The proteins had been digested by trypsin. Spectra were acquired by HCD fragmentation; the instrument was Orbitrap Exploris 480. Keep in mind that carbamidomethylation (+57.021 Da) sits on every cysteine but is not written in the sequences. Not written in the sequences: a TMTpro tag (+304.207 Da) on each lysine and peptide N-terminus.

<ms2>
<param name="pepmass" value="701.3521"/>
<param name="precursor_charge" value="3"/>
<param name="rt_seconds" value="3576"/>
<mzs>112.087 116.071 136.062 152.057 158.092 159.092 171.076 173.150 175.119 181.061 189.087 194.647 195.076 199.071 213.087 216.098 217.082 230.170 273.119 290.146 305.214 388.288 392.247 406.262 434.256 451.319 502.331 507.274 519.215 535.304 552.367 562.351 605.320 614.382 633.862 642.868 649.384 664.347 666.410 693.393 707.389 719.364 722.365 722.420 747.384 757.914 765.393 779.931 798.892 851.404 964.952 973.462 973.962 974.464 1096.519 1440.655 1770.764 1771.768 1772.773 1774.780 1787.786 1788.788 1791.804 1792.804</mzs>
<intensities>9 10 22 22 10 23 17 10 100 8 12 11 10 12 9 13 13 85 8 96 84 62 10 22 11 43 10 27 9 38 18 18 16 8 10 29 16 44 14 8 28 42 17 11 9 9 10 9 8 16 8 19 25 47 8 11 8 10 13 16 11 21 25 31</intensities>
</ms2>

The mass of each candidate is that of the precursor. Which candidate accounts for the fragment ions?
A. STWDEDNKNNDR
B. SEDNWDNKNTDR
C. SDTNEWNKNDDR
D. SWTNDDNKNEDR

Answer C: SDTNEWNKNDDR. Matched b and y ion counts: 3 for A, 3 for B, 7 for C and 3 for D.

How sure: very strong
Matched peaks:
* 112.087 = Imm-R-NH3
* 158.092 = y1-NH3
* 159.092 = Imm-W
* 175.119 = y1
* 273.119 = y2-NH3
* 290.146 = y2
* 305.214 = cleaved tag
* 392.247 = b1
* 507.274 = b2
* 519.215 = y4
* 722.365 = b4
* 851.404 = b5